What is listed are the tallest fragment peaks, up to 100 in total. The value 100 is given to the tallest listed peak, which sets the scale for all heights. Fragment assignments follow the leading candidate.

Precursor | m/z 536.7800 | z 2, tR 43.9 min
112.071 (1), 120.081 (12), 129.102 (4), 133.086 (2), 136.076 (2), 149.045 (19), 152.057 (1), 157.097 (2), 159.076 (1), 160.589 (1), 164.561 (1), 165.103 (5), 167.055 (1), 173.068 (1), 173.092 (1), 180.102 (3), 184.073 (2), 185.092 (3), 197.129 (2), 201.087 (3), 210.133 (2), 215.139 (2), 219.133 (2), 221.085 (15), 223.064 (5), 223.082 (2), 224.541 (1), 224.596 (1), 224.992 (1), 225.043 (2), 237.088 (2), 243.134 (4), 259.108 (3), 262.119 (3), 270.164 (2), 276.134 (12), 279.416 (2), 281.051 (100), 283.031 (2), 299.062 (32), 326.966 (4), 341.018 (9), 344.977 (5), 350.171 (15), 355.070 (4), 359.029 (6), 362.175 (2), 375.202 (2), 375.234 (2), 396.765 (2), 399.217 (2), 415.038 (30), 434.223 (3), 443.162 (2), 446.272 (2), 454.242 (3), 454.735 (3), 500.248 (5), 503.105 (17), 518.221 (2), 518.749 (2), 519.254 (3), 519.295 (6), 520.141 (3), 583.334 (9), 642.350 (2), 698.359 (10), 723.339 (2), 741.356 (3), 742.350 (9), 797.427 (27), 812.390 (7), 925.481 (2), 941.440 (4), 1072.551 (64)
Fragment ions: 219.133 = y2, 375.234 = y3, 446.272 = y4, 583.334 = y5, 698.359 = y6, 797.427 = y7, 399.217 = y7++, 925.481 = y8, 276.134 = b2, 375.202 = b3, 454.242 = y8-H2O++, 454.735 = y8-NH3++, 259.108 = b2-NH3, 1072.551 = p, 120.081 = imm. F
Ranking:
- FQVDHARSL [near certain, 99%]
PTMs: none
Bond coverage: 7 of 8
Species: Homo sapiens

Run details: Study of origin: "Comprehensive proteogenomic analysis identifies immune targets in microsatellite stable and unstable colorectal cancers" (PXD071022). The sample originates from Homo sapiens. The samples were not digested with a protease. MS/MS acquired on Orbitrap Ascend.